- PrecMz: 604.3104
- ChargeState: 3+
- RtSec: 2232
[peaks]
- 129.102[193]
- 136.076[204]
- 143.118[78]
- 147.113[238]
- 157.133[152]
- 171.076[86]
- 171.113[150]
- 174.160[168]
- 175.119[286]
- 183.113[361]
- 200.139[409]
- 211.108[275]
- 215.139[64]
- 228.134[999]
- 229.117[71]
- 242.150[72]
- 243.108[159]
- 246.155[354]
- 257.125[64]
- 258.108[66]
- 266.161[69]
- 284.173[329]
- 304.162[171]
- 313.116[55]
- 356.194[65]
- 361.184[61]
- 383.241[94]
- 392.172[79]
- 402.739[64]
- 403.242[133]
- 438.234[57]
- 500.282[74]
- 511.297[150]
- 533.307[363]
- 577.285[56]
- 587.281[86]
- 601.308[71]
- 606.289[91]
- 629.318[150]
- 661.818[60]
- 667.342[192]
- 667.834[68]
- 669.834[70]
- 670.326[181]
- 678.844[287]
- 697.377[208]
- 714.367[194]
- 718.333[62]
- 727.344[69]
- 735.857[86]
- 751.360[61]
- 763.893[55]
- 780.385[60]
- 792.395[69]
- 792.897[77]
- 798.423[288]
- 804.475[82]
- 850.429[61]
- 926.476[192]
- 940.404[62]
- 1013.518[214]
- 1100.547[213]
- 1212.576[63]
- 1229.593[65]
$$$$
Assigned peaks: 147.11 (y1) | 284.17 (y2) | 383.24 (y3) | 511.30 (y4) | 697.38 (y5) | 926.48 (y8) | 1100.55 (y10) | 678.84 (y12++) | 735.86 (y13++) | 792.40 (y14++) | 228.13 (b2) | 798.42 (b7) | 1013.52 (b10) | 129.10 (y1-H2O) | 266.16 (y2-H2O) | 606.29 (y11-NH3++) | 669.83 (y12-H2O++) | 670.33 (y12-NH3++) | 727.34 (y13-NH3++) | 211.11 (b2-NH3) | 438.23 (b4-NH3) | 780.39 (b7-H2O) | 200.14 (a2) | 243.11 (internal NQ) | 257.13 (internal QQ) | 356.19 (internal LNQ) | 792.90 (y14++ M+1)
Peptide call: LNLNQQSSGATWQVHK
Match confidence: near certain
Modified residues: none | Theoretical neutral mass: 1809.9122 Da | Precursor error: -1.6 ppm | Bonds covered: 12 of 15 | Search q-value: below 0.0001 | From protein: Oxidoreductase domain protein (Pden_2957, A1B697) | Organism: Paracoccus denitrificans | Precursor neutral mass: 1809.909 Da

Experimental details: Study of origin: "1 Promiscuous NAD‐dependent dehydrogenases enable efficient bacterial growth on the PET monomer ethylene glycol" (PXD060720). Sampled organism(s): Paracoccus denitrificans SD1. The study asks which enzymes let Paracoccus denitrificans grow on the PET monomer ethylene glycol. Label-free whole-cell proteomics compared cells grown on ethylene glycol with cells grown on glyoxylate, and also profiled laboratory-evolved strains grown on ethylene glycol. Sample conditions: material: cells. Enzyme used for proteolysis: trypsin. The peptide ions were fragmented by HCD; the mass spectrometer was Orbitrap Exploris 480.